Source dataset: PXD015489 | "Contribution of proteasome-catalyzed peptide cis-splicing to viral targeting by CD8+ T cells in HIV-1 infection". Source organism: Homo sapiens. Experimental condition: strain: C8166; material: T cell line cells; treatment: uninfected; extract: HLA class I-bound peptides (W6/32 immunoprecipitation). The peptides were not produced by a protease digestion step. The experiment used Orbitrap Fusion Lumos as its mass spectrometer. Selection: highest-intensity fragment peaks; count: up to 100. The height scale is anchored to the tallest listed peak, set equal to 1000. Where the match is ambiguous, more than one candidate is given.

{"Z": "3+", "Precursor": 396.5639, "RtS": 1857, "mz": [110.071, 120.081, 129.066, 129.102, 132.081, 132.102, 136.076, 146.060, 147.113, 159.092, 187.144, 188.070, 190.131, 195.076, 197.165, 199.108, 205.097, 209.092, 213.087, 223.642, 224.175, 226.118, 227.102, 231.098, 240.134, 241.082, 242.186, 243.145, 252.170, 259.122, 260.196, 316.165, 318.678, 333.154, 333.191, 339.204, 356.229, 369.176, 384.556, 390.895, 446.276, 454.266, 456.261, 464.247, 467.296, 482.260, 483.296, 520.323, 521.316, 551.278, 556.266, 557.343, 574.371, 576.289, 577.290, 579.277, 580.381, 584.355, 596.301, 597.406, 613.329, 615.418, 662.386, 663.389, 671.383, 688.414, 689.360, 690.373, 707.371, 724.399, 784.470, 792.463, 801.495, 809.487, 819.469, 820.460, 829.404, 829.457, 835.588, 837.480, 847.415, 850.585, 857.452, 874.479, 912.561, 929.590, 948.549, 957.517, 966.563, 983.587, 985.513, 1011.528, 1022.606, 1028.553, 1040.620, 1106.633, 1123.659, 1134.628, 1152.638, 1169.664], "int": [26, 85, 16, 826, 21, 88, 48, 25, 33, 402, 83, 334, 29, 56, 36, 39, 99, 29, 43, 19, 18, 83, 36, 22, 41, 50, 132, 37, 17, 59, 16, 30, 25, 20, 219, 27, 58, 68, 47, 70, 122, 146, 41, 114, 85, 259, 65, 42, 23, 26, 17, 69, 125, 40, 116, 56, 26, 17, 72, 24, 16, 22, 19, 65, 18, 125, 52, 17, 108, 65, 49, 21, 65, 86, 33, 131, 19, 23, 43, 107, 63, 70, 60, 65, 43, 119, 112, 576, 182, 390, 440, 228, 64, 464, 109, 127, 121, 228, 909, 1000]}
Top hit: EEKINKIKW
Posterior probability: 0.99
Other possibilities: none in contention
Chemical formula: C55H90N14O15; Theoretical neutral mass: 1186.6710 Da; Share of listed intensity explained: 26%; Cleavages seen: 7 of 8; From protein: Serine/threonine-protein phosphatase 2A 55 kDa regulatory subunit B gamma isoform (PPP2R2C, Q9Y2T4); Organism: Homo sapiens; Residues the ladder does not order: none
Marked peaks:
  205.10 y1
  333.19 y2
  446.28 y3
  223.64 y3^2+
  574.37 y4
  688.41 y5
  801.50 y6
  929.59 y7
  983.59 b8
  316.17 y2-17
  557.34 y4-17
  671.38 y5-17
  784.47 y6-17
  912.56 y7-17
  1040.62 y8-18
  241.08 b2-18
  369.18 b3-18
  482.26 b4-18
  596.30 b5-18
  724.40 b6-18
  837.48 b7-18
  966.56 b8-17
  483.30 b8-18^2+
  231.10 a2
  356.23 internal-KIN
  159.09 imm W